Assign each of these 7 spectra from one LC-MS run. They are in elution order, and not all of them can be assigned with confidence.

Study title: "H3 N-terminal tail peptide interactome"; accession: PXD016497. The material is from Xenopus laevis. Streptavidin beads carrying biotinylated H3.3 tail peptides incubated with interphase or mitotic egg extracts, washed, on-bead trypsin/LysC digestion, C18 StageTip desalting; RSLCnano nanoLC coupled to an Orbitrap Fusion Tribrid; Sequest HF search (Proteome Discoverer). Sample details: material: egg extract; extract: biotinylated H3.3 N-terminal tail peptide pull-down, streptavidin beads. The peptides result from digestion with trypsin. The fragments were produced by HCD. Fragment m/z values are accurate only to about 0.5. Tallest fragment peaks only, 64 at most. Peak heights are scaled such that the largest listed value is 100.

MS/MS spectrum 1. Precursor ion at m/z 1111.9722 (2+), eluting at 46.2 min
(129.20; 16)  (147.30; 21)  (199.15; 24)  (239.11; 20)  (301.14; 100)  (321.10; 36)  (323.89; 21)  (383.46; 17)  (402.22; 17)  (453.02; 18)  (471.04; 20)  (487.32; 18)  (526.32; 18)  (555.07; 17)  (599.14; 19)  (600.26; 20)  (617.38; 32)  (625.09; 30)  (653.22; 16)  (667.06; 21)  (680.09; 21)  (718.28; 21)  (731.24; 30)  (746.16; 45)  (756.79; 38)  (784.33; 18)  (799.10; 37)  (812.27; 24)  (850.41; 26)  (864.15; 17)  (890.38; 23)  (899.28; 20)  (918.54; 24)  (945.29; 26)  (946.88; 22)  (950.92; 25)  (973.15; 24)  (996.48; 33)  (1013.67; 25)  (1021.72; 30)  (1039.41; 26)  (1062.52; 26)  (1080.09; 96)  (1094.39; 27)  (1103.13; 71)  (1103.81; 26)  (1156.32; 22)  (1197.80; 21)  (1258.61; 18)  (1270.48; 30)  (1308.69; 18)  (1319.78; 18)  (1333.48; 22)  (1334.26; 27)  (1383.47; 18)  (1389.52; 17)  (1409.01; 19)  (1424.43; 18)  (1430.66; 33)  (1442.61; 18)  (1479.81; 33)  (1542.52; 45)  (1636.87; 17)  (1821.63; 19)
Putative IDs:
#1 YHTSQTGDEM(ox)ASLTEYMSR - 0.55
#2 YHTSQTGDEMASLTEYM(ox)SR - 0.30
The site of the modification is ambiguous.
Peak annotations, assuming the first:
(129.20; 16)(?)  (147.30; 21)(?)  (199.15; 24)(?)  (239.11; 20)(?)  (301.14; 100)(b_2)  (321.10; 36)(?)  (323.89; 21)(?)  (383.46; 17)(?)  (402.22; 17)(b_3)  (453.02; 18)(?)  (471.04; 20)(b_4-18)  (487.32; 18)(?)  (526.32; 18)(?)  (555.07; 17)(?)  (599.14; 19)(b_5-18)  (600.26; 20)(b_5-17)  (617.38; 32)(b_5)  (625.09; 30)(?)  (653.22; 16)(?)  (667.06; 21)(?)  (680.09; 21)(?)  (718.28; 21)(b_6)  (731.24; 30)(?)  (746.16; 45)(?)  (756.79; 38)(?)  (784.33; 18)(?)  (799.10; 37)(?)  (812.27; 24)(?)  (850.41; 26)(?)  (864.15; 17)(?)  (890.38; 23)(b_8)  (899.28; 20)(y_7)  (918.54; 24)(?)  (945.29; 26)(?)  (946.88; 22)(?)  (950.92; 25)(?)  (973.15; 24)(?)  (996.48; 33)(?)  (1013.67; 25)(?)  (1021.72; 30)(?)  (1039.41; 26)(y_9-18)  (1062.52; 26)(?)  (1080.09; 96)(?)  (1094.39; 27)(?)  (1103.13; 71)(precursor-18^2)  (1103.81; 26)(?)  (1156.32; 22)(?)  (1197.80; 21)(?)  (1258.61; 18)(?)  (1270.48; 30)(?)  (1308.69; 18)(?)  (1319.78; 18)(?)  (1333.48; 22)(y_11)  (1334.26; 27)(?)  (1383.47; 18)(?)  (1389.52; 17)(?)  (1409.01; 19)(?)  (1424.43; 18)(?)  (1430.66; 33)(?)  (1442.61; 18)(?)  (1479.81; 33)(?)  (1542.52; 45)(?)  (1636.87; 17)(?)  (1821.63; 19)(y_16)

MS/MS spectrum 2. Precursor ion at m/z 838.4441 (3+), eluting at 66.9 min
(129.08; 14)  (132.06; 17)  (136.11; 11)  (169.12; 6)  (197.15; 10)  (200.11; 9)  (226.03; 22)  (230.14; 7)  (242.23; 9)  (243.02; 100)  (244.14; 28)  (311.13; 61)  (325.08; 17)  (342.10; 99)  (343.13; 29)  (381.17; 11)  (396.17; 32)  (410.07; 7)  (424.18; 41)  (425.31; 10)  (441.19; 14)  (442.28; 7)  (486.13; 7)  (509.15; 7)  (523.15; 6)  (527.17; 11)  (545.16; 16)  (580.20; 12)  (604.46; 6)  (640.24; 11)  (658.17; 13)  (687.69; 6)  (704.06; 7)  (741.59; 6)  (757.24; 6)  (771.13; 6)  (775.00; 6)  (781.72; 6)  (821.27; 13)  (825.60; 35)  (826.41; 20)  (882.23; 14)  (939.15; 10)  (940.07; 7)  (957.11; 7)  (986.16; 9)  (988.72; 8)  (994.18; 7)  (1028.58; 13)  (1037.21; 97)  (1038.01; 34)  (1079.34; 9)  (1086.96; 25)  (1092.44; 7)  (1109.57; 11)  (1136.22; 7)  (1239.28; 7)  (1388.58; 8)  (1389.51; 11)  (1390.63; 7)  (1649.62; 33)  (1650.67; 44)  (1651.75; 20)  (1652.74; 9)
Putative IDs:
#1 NQVVPVNIPDAQEGMLEVAKHPK - 0.99
Precursor error: -0.1 ppm; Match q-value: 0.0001; Order taken from the database: N1-Q2, P9-E13, G14-V18, P22-K23
Peak annotations:
(129.08; 14)(y_1-18)  (132.06; 17)(?)  (136.11; 11)(?)  (169.12; 6)(?)  (197.15; 10)(?)  (200.11; 9)(?)  (226.03; 22)(b_2-17 or y_2-18)  (230.14; 7)(?)  (242.23; 9)(?)  (243.02; 100)(b_2)  (244.14; 28)(y_2)  (311.13; 61)(?)  (325.08; 17)(b_3-17)  (342.10; 99)(b_3)  (343.13; 29)(?)  (381.17; 11)(y_3)  (396.17; 32)(?)  (410.07; 7)(?)  (424.18; 41)(b_4-17)  (425.31; 10)(b_4-17 M+1)  (441.19; 14)(b_4)  (442.28; 7)(?)  (486.13; 7)(?)  (509.15; 7)(y_4)  (523.15; 6)(?)  (527.17; 11)(?)  (545.16; 16)(?)  (580.20; 12)(y_5)  (604.46; 6)(?)  (640.24; 11)(?)  (658.17; 13)(?)  (687.69; 6)(?)  (704.06; 7)(?)  (741.59; 6)(?)  (757.24; 6)(?)  (771.13; 6)(?)  (775.00; 6)(?)  (781.72; 6)(?)  (821.27; 13)(?)  (825.60; 35)(y_15^2)  (826.41; 20)(?)  (882.23; 14)(y_16^2)  (939.15; 10)(y_17^2)  (940.07; 7)(?)  (957.11; 7)(?)  (986.16; 9)(?)  (988.72; 8)(y_18^2)  (994.18; 7)(b_19-18^2)  (1028.58; 13)(?)  (1037.21; 97)(y_19^2)  (1038.01; 34)(?)  (1079.34; 9)(?)  (1086.96; 25)(y_20^2)  (1092.44; 7)(y_10-17)  (1109.57; 11)(y_10)  (1136.22; 7)(y_21^2)  (1239.28; 7)(?)  (1388.58; 8)(?)  (1389.51; 11)(?)  (1390.63; 7)(?)  (1649.62; 33)(y_15)  (1650.67; 44)(?)  (1651.75; 20)(?)  (1652.74; 9)(?)

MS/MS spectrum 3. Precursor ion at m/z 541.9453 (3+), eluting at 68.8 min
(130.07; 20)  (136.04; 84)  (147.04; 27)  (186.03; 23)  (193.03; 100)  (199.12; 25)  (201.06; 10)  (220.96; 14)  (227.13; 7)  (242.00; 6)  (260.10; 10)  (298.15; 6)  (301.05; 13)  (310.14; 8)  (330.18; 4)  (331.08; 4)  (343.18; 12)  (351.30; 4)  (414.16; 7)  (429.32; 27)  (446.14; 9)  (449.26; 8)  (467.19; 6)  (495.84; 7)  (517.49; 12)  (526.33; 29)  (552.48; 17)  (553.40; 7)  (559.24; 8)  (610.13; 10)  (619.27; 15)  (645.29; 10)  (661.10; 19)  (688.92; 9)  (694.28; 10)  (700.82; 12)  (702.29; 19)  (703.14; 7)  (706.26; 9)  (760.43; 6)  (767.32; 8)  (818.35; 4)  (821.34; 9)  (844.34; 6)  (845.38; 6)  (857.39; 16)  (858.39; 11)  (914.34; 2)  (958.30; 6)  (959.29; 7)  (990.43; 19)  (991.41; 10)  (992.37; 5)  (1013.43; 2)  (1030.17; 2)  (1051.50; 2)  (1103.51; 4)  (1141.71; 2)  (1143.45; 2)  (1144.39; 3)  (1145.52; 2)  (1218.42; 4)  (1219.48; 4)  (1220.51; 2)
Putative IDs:
#1 GYNADIGDKMIWLK - 0.99
Precursor error: +0.9 ppm; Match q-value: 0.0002; Order taken from the database: G1-Y2, K9-M10
Peak annotations:
(130.07; 20)(y_1-17)  (136.04; 84)(imm Y)  (147.04; 27)(y_1)  (186.03; 23)(?)  (193.03; 100)(a_2)  (199.12; 25)(?)  (201.06; 10)(?)  (220.96; 14)(b_2)  (227.13; 7)(?)  (242.00; 6)(y_2-18)  (260.10; 10)(y_2)  (298.15; 6)(?)  (301.05; 13)(?)  (310.14; 8)(?)  (330.18; 4)(?)  (331.08; 4)(?)  (343.18; 12)(?)  (351.30; 4)(?)  (414.16; 7)(?)  (429.32; 27)(?)  (446.14; 9)(y_3)  (449.26; 8)(?)  (467.19; 6)(y_7^2)  (495.84; 7)(y_8^2)  (517.49; 12)(?)  (526.33; 29)(?)  (552.48; 17)(y_9^2)  (553.40; 7)(?)  (559.24; 8)(y_4)  (610.13; 10)(y_10^2)  (619.27; 15)(?)  (645.29; 10)(y_11^2)  (661.10; 19)(?)  (688.92; 9)(?)  (694.28; 10)(?)  (700.82; 12)(?)  (702.29; 19)(y_12^2)  (703.14; 7)(?)  (706.26; 9)(?)  (760.43; 6)(?)  (767.32; 8)(?)  (818.35; 4)(y_6)  (821.34; 9)(?)  (844.34; 6)(?)  (845.38; 6)(?)  (857.39; 16)(?)  (858.39; 11)(?)  (914.34; 2)(?)  (958.30; 6)(?)  (959.29; 7)(?)  (990.43; 19)(y_8)  (991.41; 10)(y_8 M+1)  (992.37; 5)(?)  (1013.43; 2)(?)  (1030.17; 2)(?)  (1051.50; 2)(?)  (1103.51; 4)(y_9)  (1141.71; 2)(?)  (1143.45; 2)(?)  (1144.39; 3)(?)  (1145.52; 2)(?)  (1218.42; 4)(y_10)  (1219.48; 4)(y_10 M+1)  (1220.51; 2)(?)

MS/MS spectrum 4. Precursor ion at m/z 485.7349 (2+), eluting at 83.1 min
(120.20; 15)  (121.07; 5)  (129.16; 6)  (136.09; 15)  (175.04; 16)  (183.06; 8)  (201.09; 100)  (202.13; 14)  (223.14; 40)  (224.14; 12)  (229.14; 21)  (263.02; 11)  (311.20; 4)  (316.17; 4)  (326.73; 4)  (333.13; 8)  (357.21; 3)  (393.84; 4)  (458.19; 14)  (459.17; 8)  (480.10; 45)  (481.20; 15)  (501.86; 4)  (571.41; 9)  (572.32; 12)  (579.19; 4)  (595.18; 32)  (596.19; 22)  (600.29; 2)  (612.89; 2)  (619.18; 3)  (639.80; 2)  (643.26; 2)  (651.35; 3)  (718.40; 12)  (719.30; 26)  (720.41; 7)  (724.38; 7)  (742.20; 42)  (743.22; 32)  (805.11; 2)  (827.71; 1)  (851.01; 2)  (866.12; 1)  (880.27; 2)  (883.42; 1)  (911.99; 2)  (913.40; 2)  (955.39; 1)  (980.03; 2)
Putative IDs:
#1 DLFDFSAR - 0.99
Precursor error: -0.4 ppm; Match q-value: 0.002; Order taken from the database: D1-L2, S6-A7
Peak annotations:
(120.20; 15)(imm F)  (121.07; 5)(?)  (129.16; 6)(?)  (136.09; 15)(?)  (175.04; 16)(y_1)  (183.06; 8)(?)  (201.09; 100)(a_2)  (202.13; 14)(?)  (223.14; 40)(?)  (224.14; 12)(?)  (229.14; 21)(b_2 or y_2-17)  (263.02; 11)(?)  (311.20; 4)(?)  (316.17; 4)(y_3-17)  (326.73; 4)(?)  (333.13; 8)(y_3)  (357.21; 3)(?)  (393.84; 4)(?)  (458.19; 14)(?)  (459.17; 8)(?)  (480.10; 45)(y_4)  (481.20; 15)(y_4 M+1)  (501.86; 4)(?)  (571.41; 9)(?)  (572.32; 12)(?)  (579.19; 4)(?)  (595.18; 32)(y_5)  (596.19; 22)(?)  (600.29; 2)(?)  (612.89; 2)(?)  (619.18; 3)(?)  (639.80; 2)(?)  (643.26; 2)(?)  (651.35; 3)(?)  (718.40; 12)(?)  (719.30; 26)(?)  (720.41; 7)(?)  (724.38; 7)(y_6-18)  (742.20; 42)(y_6)  (743.22; 32)(?)  (805.11; 2)(?)  (827.71; 1)(?)  (851.01; 2)(?)  (866.12; 1)(?)  (880.27; 2)(?)  (883.42; 1)(?)  (911.99; 2)(?)  (913.40; 2)(?)  (955.39; 1)(?)  (980.03; 2)(?)

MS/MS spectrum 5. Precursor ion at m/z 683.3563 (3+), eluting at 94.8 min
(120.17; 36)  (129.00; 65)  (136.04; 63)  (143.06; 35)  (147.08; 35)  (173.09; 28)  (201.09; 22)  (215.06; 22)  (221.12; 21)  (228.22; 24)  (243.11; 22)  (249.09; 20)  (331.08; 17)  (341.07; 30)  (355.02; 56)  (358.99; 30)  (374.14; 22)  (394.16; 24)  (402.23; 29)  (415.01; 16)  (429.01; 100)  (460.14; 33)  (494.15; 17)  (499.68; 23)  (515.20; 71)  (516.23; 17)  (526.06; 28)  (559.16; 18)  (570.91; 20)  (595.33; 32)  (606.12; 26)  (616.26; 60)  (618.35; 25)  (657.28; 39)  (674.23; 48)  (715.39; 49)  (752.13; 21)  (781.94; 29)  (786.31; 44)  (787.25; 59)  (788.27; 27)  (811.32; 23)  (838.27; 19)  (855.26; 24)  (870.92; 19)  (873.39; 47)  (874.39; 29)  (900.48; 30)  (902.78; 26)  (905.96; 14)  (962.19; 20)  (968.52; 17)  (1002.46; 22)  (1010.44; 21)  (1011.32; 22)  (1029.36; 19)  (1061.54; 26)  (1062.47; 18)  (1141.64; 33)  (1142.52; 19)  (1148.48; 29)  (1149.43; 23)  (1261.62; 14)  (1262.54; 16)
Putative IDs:
#1 MQNSNVLISGMSGLGVEIAK - 0.99
Precursor error: +1.4 ppm; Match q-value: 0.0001; Order taken from the database: M1-N3, S4-V6, G10-M11, G13-L14, I18-A19
Peak annotations:
(120.17; 36)(?)  (129.00; 65)(y_1-18)  (136.04; 63)(?)  (143.06; 35)(?)  (147.08; 35)(y_1)  (173.09; 28)(?)  (201.09; 22)(?)  (215.06; 22)(?)  (221.12; 21)(?)  (228.22; 24)(?)  (243.11; 22)(?)  (249.09; 20)(?)  (331.08; 17)(y_3)  (341.07; 30)(?)  (355.02; 56)(?)  (358.99; 30)(?)  (374.14; 22)(b_3)  (394.16; 24)(b_7^2 or y_8^2)  (402.23; 29)(?)  (415.01; 16)(?)  (429.01; 100)(?)  (460.14; 33)(y_4)  (494.15; 17)(?)  (499.68; 23)(?)  (515.20; 71)(?)  (516.23; 17)(?)  (526.06; 28)(?)  (559.16; 18)(y_5)  (570.91; 20)(?)  (595.33; 32)(?)  (606.12; 26)(?)  (616.26; 60)(y_6)  (618.35; 25)(?)  (657.28; 39)(?)  (674.23; 48)(b_6)  (715.39; 49)(?)  (752.13; 21)(?)  (781.94; 29)(?)  (786.31; 44)(y_8)  (787.25; 59)(b_7)  (788.27; 27)(b_7 M+1)  (811.32; 23)(?)  (838.27; 19)(y_17^2)  (855.26; 24)(?)  (870.92; 19)(?)  (873.39; 47)(y_9)  (874.39; 29)(y_9 M+1)  (900.48; 30)(b_8)  (902.78; 26)(?)  (905.96; 14)(?)  (962.19; 20)(?)  (968.52; 17)(?)  (1002.46; 22)(?)  (1010.44; 21)(?)  (1011.32; 22)(?)  (1029.36; 19)(?)  (1061.54; 26)(y_11)  (1062.47; 18)(y_11 M+1)  (1141.64; 33)(?)  (1142.52; 19)(?)  (1148.48; 29)(y_12)  (1149.43; 23)(y_12 M+1)  (1261.62; 14)(y_13)  (1262.54; 16)(b_12)

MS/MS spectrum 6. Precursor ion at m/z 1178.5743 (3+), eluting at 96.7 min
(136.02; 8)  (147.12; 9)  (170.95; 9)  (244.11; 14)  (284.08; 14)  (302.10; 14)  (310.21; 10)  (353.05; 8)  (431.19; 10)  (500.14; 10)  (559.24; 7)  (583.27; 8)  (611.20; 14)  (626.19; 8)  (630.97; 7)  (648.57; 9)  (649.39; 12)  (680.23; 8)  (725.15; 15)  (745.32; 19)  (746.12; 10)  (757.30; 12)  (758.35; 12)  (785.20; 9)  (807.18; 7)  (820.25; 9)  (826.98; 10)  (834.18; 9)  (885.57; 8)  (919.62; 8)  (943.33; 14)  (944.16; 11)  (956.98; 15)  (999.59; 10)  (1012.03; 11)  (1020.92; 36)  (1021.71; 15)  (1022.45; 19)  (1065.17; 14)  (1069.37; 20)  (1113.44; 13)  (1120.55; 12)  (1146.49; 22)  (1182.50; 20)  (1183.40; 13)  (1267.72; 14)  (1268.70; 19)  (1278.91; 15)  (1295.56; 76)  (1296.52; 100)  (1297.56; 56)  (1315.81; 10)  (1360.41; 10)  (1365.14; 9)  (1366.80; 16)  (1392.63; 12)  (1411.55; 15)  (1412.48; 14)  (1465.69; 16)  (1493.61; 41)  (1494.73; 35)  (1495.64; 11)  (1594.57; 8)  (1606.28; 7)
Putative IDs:
#1 TSLLGERPSAGLLPTPGFEQADPTEEDVNAMYK - 0.90
Precursor error: -0.6 ppm; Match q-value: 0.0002; Order taken from the database: T1-L3, L4-R7, P8-G11, P16-A21, P23-D27, N29-M31
Peak annotations:
(136.02; 8)(imm Y)  (147.12; 9)(y_1)  (170.95; 9)(b_2-18)  (244.11; 14)(?)  (284.08; 14)(b_3-18)  (302.10; 14)(b_3)  (310.21; 10)(y_2)  (353.05; 8)(?)  (431.19; 10)(?)  (500.14; 10)(?)  (559.24; 7)(?)  (583.27; 8)(b_6-18)  (611.20; 14)(?)  (626.19; 8)(y_5)  (630.97; 7)(?)  (648.57; 9)(b_13^2 or y_11^2)  (649.39; 12)(?)  (680.23; 8)(?)  (725.15; 15)(y_6)  (745.32; 19)(?)  (746.12; 10)(?)  (757.30; 12)(b_7)  (758.35; 12)(?)  (785.20; 9)(?)  (807.18; 7)(?)  (820.25; 9)(?)  (826.98; 10)(?)  (834.18; 9)(?)  (885.57; 8)(?)  (919.62; 8)(?)  (943.33; 14)(?)  (944.16; 11)(?)  (956.98; 15)(?)  (999.59; 10)(?)  (1012.03; 11)(?)  (1020.92; 36)(y_18^2)  (1021.71; 15)(?)  (1022.45; 19)(?)  (1065.17; 14)(?)  (1069.37; 20)(b_11)  (1113.44; 13)(?)  (1120.55; 12)(?)  (1146.49; 22)(?)  (1182.50; 20)(b_12)  (1183.40; 13)(b_12 M+1)  (1267.72; 14)(?)  (1268.70; 19)(?)  (1278.91; 15)(?)  (1295.56; 76)(b_13)  (1296.52; 100)(y_11)  (1297.56; 56)(y_11 M+1)  (1315.81; 10)(?)  (1360.41; 10)(?)  (1365.14; 9)(?)  (1366.80; 16)(?)  (1392.63; 12)(b_14)  (1411.55; 15)(y_12)  (1412.48; 14)(y_12 M+1)  (1465.69; 16)(?)  (1493.61; 41)(b_15)  (1494.73; 35)(b_15 M+1)  (1495.64; 11)(?)  (1594.57; 8)(?)  (1606.28; 7)(?)

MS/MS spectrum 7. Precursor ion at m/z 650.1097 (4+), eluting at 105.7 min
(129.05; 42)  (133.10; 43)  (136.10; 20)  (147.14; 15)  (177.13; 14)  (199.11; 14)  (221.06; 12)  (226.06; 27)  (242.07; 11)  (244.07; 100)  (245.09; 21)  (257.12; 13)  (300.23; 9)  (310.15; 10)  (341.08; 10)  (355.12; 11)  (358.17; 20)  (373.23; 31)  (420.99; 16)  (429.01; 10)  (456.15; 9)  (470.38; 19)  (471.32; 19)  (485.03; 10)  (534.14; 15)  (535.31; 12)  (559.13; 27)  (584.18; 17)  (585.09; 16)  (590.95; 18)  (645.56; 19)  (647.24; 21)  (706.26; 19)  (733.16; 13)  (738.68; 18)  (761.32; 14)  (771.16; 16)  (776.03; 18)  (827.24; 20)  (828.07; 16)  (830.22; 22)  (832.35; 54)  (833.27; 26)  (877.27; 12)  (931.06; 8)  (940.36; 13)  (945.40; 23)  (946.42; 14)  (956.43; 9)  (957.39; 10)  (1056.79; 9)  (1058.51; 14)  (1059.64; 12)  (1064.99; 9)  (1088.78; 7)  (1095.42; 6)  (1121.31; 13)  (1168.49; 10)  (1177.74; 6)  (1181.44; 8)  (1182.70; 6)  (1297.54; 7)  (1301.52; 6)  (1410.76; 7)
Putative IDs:
#1 (pyro)-QATHLINALIKDPDKEIDELIPK - 0.99
Precursor error: -0.6 ppm; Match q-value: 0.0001; Order taken from the database: Q1-H4, P13-K15, E16-D18
Peak annotations:
(129.05; 42)(y_1-18)  (133.10; 43)(?)  (136.10; 20)(?)  (147.14; 15)(y_1)  (177.13; 14)(?)  (199.11; 14)(?)  (221.06; 12)(?)  (226.06; 27)(y_2-18)  (242.07; 11)(?)  (244.07; 100)(y_2)  (245.09; 21)(?)  (257.12; 13)(?)  (300.23; 9)(y_5^2)  (310.15; 10)(?)  (341.08; 10)(?)  (355.12; 11)(?)  (358.17; 20)(?)  (373.23; 31)(?)  (420.99; 16)(b_4)  (429.01; 10)(?)  (456.15; 9)(?)  (470.38; 19)(y_4)  (471.32; 19)(?)  (485.03; 10)(?)  (534.14; 15)(b_5)  (535.31; 12)(?)  (559.13; 27)(?)  (584.18; 17)(?)  (585.09; 16)(?)  (590.95; 18)(?)  (645.56; 19)(?)  (647.24; 21)(b_6)  (706.26; 19)(y_12^2)  (733.16; 13)(?)  (738.68; 18)(?)  (761.32; 14)(b_7)  (771.16; 16)(?)  (776.03; 18)(?)  (827.24; 20)(y_14^2 or y_7)  (828.07; 16)(?)  (830.22; 22)(?)  (832.35; 54)(b_8)  (833.27; 26)(b_8 M+1)  (877.27; 12)(?)  (931.06; 8)(?)  (940.36; 13)(?)  (945.40; 23)(b_9)  (946.42; 14)(b_9 M+1)  (956.43; 9)(y_8)  (957.39; 10)(?)  (1056.79; 9)(?)  (1058.51; 14)(b_10)  (1059.64; 12)(?)  (1064.99; 9)(b_19^2)  (1088.78; 7)(?)  (1095.42; 6)(?)  (1121.31; 13)(b_20^2)  (1168.49; 10)(?)  (1177.74; 6)(b_21^2)  (1181.44; 8)(y_10-18)  (1182.70; 6)(?)  (1297.54; 7)(?)  (1301.52; 6)(b_12)  (1410.76; 7)(?)